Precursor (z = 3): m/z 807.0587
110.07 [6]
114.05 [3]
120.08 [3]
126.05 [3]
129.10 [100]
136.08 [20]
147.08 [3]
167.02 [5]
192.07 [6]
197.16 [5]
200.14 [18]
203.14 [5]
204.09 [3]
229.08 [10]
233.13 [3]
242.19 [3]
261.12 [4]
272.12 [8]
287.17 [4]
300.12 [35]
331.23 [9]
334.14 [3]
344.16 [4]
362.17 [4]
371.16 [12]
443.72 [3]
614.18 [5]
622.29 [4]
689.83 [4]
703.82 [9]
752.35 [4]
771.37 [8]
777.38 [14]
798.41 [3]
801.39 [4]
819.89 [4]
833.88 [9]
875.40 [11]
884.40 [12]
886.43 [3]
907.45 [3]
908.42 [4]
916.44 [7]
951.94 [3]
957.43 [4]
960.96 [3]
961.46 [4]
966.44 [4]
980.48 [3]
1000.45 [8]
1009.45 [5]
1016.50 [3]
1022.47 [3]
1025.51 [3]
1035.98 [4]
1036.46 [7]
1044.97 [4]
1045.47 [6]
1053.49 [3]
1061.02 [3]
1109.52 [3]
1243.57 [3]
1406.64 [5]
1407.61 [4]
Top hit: (ac)-ADAAKSSGRPMEYPYTYSAKLA - 99%
Monoisotopic mass: 2418.1526 Da; Precursor mass error: +0.7 ppm; Share of listed intensity explained: 54%; Cleavages seen: 14 of 21; Protein match: Uncharacterized protein LOC103511547 (LOC103511547, A0A1S4EEK5); Location: 2-23; Organism: Diaphorina citri
Fragment ions:
114.05,b1+
136.08,Y immonium
200.14,AK internal
203.14,y2+
229.08,b2+
233.13,YP-CO internal
242.19,KL internal
261.12,YP internal
272.12,a3+
287.17,AKS internal
300.12,b3+
331.23,y3+
362.17,PYT internal
371.16,b4+
443.72,b9++
622.29,b12++
703.82,b13++
752.35,b14++
801.39,prec-NH3+++
833.88,b15++
875.40,b16-H2O++
884.40,b16++
886.43,b9+
908.42,y16-H2O++
951.94,y17-H2O++
957.43,b17-NH3++
960.96,y17++
1000.45,b18-H2O++
1009.45,b18++
1016.50,y18-NH3++
1035.98,b19-H2O++
1036.46,b19-NH3++
1044.97,b19++
1045.47,b19++ isotope
1243.57,b12+
1406.64,b13+

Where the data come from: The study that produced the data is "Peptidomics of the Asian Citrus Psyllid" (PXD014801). Sample species: Diaphorina citri. No protease step here; the peptides were measured undigested. Mass spectrometer used: Orbitrap Fusion Lumos.